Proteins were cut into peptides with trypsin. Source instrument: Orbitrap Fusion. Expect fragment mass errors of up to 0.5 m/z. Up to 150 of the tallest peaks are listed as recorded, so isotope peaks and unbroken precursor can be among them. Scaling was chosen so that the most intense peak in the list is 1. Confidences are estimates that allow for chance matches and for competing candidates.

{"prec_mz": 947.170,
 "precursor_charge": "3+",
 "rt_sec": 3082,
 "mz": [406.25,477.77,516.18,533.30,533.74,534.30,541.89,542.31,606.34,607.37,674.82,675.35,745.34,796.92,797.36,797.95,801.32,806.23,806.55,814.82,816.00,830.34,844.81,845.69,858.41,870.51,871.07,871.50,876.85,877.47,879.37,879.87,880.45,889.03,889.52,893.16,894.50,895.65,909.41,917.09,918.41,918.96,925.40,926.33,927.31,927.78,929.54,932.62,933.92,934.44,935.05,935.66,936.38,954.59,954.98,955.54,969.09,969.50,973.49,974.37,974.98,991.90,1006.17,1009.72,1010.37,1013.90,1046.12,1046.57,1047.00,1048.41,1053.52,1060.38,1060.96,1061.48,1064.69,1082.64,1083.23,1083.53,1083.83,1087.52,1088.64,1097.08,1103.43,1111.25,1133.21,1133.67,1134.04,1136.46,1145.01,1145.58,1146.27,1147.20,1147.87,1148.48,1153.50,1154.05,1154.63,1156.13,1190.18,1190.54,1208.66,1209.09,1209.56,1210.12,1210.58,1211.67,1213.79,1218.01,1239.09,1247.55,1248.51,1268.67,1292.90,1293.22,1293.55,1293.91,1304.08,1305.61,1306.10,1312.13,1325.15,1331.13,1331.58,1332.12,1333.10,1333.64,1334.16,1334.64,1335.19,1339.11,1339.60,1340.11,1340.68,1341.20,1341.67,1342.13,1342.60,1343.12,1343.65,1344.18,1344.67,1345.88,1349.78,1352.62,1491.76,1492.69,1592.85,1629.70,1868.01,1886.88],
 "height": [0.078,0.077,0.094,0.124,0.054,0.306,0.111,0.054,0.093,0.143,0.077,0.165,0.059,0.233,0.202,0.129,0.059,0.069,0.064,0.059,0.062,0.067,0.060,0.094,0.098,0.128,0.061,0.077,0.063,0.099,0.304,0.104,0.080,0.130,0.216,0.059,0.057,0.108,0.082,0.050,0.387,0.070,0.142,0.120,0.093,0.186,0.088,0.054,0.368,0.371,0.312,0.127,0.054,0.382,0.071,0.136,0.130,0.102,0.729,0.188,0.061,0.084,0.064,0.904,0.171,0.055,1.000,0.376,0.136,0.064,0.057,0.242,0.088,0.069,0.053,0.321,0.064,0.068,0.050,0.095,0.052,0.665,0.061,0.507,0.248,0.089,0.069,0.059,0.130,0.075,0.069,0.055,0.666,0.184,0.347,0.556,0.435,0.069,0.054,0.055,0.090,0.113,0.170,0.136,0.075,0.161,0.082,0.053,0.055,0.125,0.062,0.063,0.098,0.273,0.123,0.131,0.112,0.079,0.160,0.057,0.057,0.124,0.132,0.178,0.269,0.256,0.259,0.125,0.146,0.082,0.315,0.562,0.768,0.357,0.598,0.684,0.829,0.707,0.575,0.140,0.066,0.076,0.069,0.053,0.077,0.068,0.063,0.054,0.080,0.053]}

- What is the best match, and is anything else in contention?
  [TMTpro]-TQPNLDNC[Carbamidomethyl]PFHEQPHLK[TMTpro]R
Posterior probability: 99%

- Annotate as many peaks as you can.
  406.25 b(1), 534.30 b(2), 541.89 y(6)++, 606.34 y(7)++, 607.37 y(2), 745.34 b(4), 796.92 y(10)++, 814.82 b(11)++, 858.41 b(5), 870.51 b(12)-H2O++, 876.85 y(11)++, 879.37 b(12)++, 933.92 y(12)++, 954.59 y(5), 973.49 b(6), 974.37 b(6) M+1, 991.90 b(14)++ or y(13)++, 1060.38 b(15)++, 1064.69 y(6)-H2O, 1082.64 y(6), 1087.52 b(7), 1088.64 b(7) M+1, 1154.05 y(16)++, 1211.67 y(7), 1247.55 b(8), 1248.51 b(8) M+1, 1333.10 b(17)++, 1491.76 b(10), 1492.69 b(10) M+1, 1592.85 y(10)

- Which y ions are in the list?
  y2, y5, y6, y7, y10, y11, y12 and y16.

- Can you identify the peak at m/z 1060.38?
  That peak, m/z 1060.38, is b(15)++: the first 15 residues (TQPNLDNCPFHEQPH), charge 2+.

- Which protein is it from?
  Cystatin-C (CST3, O19092), residues 102 to 119; number of other genes with the same peptide: 1.

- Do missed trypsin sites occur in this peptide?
  Uncut after K17; total 1.